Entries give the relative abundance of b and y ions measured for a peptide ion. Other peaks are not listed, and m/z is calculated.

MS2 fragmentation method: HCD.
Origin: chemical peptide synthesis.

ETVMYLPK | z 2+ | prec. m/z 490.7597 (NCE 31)
851.470;3 = y7
750.422;23 = y6
651.353;53 = y5
520.313;37 = y4
375.715;1 = y6++
357.250;30 = y3
326.180;3 = y5++
244.166;100 = y2
231.098;5 = b2
147.113;9 = y1

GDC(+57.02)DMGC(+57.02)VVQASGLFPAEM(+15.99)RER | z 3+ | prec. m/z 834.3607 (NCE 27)
1165.013;4 = y20++
1084.998;30 = y19++
1051.499;2 = y8
1027.484;36 = y18++
961.964;100 = y17++
933.453;23 = y16++
904.431;2 = y7
895.274;3 = b8
853.438;30 = y15++
803.904;47 = y14++
754.370;29 = y13++
690.340;16 = y12++
654.822;7 = y11++
636.175;3 = b6
611.306;3 = y10++
579.154;9 = b5
526.253;4 = y8++
452.719;11 = y7++
448.113;16 = b4
333.086;9 = b3
304.162;4 = y2
175.119;6 = y1
173.056;6 = b2

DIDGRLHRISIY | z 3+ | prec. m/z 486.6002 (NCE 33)
671.883;2 = y11++
651.382;1 = y5
638.860;4 = b11++
615.341;100 = y10++
582.318;12 = b10++
557.828;25 = y9++
482.260;2 = b8++
295.165;1 = y2
229.118;4 = b2
182.081;14 = y1

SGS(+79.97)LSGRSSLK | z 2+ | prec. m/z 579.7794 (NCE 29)
1012.446;8 = b10
847.500;41 = y8
734.416;100 = y7
647.383;29 = y6
507.753;14 = y9++
434.261;9 = y4
424.253;39 = y8++
312.059;12 = b3
260.197;15 = y2
147.113;57 = y1

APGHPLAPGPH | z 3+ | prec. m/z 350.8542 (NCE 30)
688.378;33 = y7
644.352;2 = b7
591.325;4 = y6
573.314;14 = b6
490.259;4 = y10++
478.241;27 = y5
460.230;5 = b5
441.733;2 = y9++
413.222;5 = y8++
407.204;100 = y4
363.178;5 = b4
344.692;9 = y7++
310.151;25 = y3
287.161;9 = b6++
253.130;32 = y2
226.119;3 = b3
204.106;17 = y4++
169.097;4 = b2
156.077;24 = y1

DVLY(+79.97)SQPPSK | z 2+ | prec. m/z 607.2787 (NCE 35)
999.455;13 = y8
886.371;29 = y7
643.341;16 = y6
571.216;2 = b4
556.309;2 = y5
500.231;13 = y8++
428.250;100 = y4
331.198;15 = y3
328.187;4 = b3
234.145;4 = y2
215.103;27 = b2
147.113;3 = y1

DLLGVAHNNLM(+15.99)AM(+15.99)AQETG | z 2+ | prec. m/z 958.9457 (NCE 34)
1412.666;12 = b13
1265.631;33 = b12
1194.594;47 = b11
1047.558;75 = b10
934.474;67 = b9
820.431;41 = b8
706.388;43 = b7
633.319;53 = b12++
597.800;73 = b11++
569.329;20 = b6
524.283;41 = b10++
505.225;8 = y5
498.292;24 = b5
467.741;8 = b9++
434.188;8 = y4
399.224;59 = b4
342.202;37 = b3
306.130;14 = y3
229.118;100 = b2
177.087;37 = y2

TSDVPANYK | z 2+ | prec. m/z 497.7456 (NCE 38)
893.436;3 = y8
806.404;6 = y7
691.377;12 = y6
592.309;100 = y5
495.256;16 = y4
424.219;28 = y3
310.176;20 = y2
304.114;42 = b3
296.658;6 = y5++
189.087;19 = b2
147.113;15 = y1

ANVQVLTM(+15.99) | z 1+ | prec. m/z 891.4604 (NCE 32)
625.367;11 = b6
512.283;62 = b5
479.253;16 = y4
413.214;100 = b4
380.185;31 = y3
285.156;92 = b3
267.101;69 = y2
186.087;79 = b2
166.053;43 = y1

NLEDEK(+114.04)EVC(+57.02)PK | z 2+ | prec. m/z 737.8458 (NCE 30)
1247.557;96 = y9
1231.526;7 = b9
1118.515;100 = y8
1071.495;9 = b8
1003.488;32 = y7
972.427;6 = b7
874.445;42 = y6
843.384;5 = b6
680.824;51 = y10++
632.307;53 = y5
624.282;24 = y9++
616.267;5 = b9++
601.246;6 = b5
559.761;11 = y8++
503.265;34 = y4
502.247;8 = y7++
472.204;9 = b4
404.196;81 = y3
357.177;31 = b3
244.166;79 = y2
228.134;75 = b2
147.113;7 = y1

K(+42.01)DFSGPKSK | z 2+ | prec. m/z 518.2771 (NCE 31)
889.441;10 = b8
865.441;70 = y8
802.409;7 = b7
750.414;100 = y7
603.346;54 = y6
577.262;3 = b5
520.240;7 = b4
516.314;38 = y5
459.293;19 = y4
433.208;26 = b3
362.240;2 = y3
286.140;87 = b2
234.145;33 = y2
147.113;17 = y1

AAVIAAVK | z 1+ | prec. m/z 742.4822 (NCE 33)
600.408;9 = y6
596.377;10 = b7
501.340;29 = y5
497.308;99 = b6
426.271;81 = b5
388.255;60 = y4
355.234;67 = b4
317.218;43 = y3
246.181;22 = y2
242.150;100 = b3
147.113;20 = y1
143.081;9 = b2

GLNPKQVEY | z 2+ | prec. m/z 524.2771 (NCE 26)
877.441;17 = y7
866.473;73 = b8
763.398;46 = y6
737.430;48 = b7
666.346;4 = y5
638.362;19 = b6
538.251;1 = y4
510.303;3 = b5
439.224;13 = y7++
433.740;10 = b8++
410.192;1 = y3
382.208;5 = b4
369.219;6 = b7++
319.685;4 = b6++
311.124;9 = y2
285.156;18 = b3
182.081;100 = y1
171.113;21 = b2